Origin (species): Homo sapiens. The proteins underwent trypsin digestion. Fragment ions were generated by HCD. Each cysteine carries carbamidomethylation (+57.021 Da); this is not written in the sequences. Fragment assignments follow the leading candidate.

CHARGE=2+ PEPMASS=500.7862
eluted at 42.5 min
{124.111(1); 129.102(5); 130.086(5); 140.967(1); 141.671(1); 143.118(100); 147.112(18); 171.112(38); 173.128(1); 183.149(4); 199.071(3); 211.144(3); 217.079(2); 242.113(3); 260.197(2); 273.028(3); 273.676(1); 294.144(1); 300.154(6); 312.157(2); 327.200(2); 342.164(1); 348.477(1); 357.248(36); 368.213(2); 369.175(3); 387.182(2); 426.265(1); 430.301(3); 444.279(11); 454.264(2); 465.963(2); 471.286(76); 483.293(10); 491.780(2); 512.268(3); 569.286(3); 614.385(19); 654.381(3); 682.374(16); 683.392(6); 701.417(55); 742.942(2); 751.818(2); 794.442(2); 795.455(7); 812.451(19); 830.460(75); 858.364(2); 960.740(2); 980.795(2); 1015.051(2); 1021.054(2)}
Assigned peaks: 147.112 (y1), 260.197 (y2), 357.248 (y3), 444.279 (y4), 614.385 (y6), 701.417 (y7), 830.460 (y8), 171.112 (b2), 300.154 (b3), 387.182 (b4), 129.102 (y1-18), 130.086 (y1-17), 483.293 (y5-18), 812.451 (y8-18), 369.175 (b4-18), 143.118 (a2), 491.780 (p-18^2), 183.149 (internal PI-28), 199.071 (internal Q[+0.9840]S-18), 211.144 (internal PI), 217.079 (internal Q[+0.9840]S), 242.113 (internal GSP)
Match: GIQ[+0.9840]SLGSPIK, 99%
Modifications: deamidation on Q3
Formula: C44H77N11O15
Calculated mass: 999.5601 Da
Explained intensity: 73%
Bonds covered: 7 of 9
Source protein: Sciellin (SCEL, O95171)
Location: 306-315
Organism: Homo sapiens
Observed mass: 999.558 Da
Residues the ladder does not order: G1-I2, L5-G6